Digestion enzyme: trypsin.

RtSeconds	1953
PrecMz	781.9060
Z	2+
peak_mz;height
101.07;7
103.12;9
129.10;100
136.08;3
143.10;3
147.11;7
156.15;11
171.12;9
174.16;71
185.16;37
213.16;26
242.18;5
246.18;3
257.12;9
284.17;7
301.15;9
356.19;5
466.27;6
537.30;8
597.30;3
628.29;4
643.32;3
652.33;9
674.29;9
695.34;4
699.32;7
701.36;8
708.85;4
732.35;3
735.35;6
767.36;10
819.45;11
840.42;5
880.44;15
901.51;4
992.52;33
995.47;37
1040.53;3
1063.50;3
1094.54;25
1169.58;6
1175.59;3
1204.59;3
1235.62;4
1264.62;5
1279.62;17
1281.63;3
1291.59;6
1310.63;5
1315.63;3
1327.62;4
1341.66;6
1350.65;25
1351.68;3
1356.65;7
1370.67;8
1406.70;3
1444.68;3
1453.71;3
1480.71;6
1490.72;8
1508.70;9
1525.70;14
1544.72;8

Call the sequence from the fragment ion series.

In neutral form, the 2+ precursor at m/z 781.9060 has a mass of 1561.797 Da.

The y-ion series, read from the C-terminus, with a start of 19.018 (water plus a proton):
y1 147.11: +128.09 = K
y2 246.18: +99.07 = V
y4 466.27: +220.09 = possibly G + Y
y5 537.30: +71.03 = A
y6 652.33: +115.03 = D
y7 767.36: +115.03 = D
y8 880.44: +113.08 = L/I
y9 995.47: +115.03 = D
y10 1094.54: +99.07 = V
y12 1279.62: +185.08 = possibly A + N, or G + Q
y13 1350.65: +71.03 = A
From: last y ion; to: whole peptide (MH+); difference: 212.15 = possibly L/I + V

Together the steps give {212.15}A{185.08}VDLDDA{220.09}VK, with each open stretch written as its mass. Mass does not tell L from I, so L stands for either.

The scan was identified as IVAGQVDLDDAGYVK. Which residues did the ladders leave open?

Gap 212.15 -> IV (212.152)
Gap 185.08 -> GQ (185.080)
Gap 220.09 -> GY (220.085)
Calculated mass 1561.799 Da; observed 1561.797 Da.

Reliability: 0.99
Explained peaks:
- y1, 147.11
- y2, 246.18
- y4, 466.27
- y5, 537.30
- y6, 652.33
- y7, 767.36
- y8, 880.44
- y9, 995.47
- y10, 1094.54
- y12, 1279.62
- y13, 1350.65
- b2, 213.16
- y1-H2O, 129.10
- y11-H2O, 1204.59
- a2, 185.16
- int(AGQ), 257.12
- int(VAGQ), 356.19
- Imm-Y, 136.08